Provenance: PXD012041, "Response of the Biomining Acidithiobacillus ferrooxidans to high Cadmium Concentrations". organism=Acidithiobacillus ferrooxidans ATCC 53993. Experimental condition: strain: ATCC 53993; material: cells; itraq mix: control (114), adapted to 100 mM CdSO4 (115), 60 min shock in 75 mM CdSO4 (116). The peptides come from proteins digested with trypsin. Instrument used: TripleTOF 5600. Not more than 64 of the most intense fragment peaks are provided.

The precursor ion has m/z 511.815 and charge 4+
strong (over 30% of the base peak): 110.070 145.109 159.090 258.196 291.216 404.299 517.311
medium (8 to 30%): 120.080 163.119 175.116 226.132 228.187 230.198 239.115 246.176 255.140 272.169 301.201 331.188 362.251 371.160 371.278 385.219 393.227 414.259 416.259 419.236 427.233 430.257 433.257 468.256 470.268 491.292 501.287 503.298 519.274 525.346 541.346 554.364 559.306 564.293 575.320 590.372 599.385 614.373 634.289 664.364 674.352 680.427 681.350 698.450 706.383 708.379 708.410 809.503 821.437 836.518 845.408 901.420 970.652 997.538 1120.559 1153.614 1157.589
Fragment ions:
175.12	y1+
272.17	y2+
599.39	y5+
698.45	y6+
970.65	y7+
554.36	y8++
258.20	b1+
371.28	b2+
525.35	b4+
255.14	y2-NH3+
230.20	a1+
110.07	imm H
145.11	whole tag
Proposed sequence: [iTRAQ4plex]-LLPGTDPVHK[iTRAQ4plex]VTIIPR
Conf.: secure, 99%
Lower-ranked matches: none in contention
Modified residues: an iTRAQ 4-plex tag on the N-terminus and an iTRAQ 4-plex tag on K10
Molecular formula: C89[13C]6H162N24[15N]2O23
Share of listed intensity explained: 25%
Taxon: Acidithiobacillus ferrooxidans
Neutral mass: 2043.231 Da